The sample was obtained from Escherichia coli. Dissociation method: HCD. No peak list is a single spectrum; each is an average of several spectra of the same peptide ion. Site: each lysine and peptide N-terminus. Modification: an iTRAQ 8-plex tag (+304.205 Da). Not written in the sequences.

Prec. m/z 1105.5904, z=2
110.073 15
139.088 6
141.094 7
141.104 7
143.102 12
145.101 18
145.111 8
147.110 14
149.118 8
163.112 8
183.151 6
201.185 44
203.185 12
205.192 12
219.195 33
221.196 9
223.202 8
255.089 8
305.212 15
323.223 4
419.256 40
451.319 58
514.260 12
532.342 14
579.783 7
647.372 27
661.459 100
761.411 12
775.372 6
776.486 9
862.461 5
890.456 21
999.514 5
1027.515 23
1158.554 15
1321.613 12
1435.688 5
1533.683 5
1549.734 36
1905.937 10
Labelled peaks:
451.319: y1
661.459: y3
776.486: y4
419.256: b1
532.342: b2
647.372: b3
761.411: b4
890.456: b5
1027.515: b6
514.260: b6(2+)
1158.554: b7
579.783: b7(2+)
1321.613: b8
1549.734: b10
775.372: b10(2+)
862.461: a5
999.514: a6
110.073: H immonium
305.212: whole tag
Putative IDs: {"NIDNEHMYLDPIK": 0.99}
Modifications: only the fixed ones
Formula: C84[13C]14H156N24[15N]2O29S
Calculated mass: 2209.1663 Da
Matched intensity: 64%
Protein: Inducible lysine decarboxylase (cadA, P0A9H3)
Stretches of unproven order: P11-I12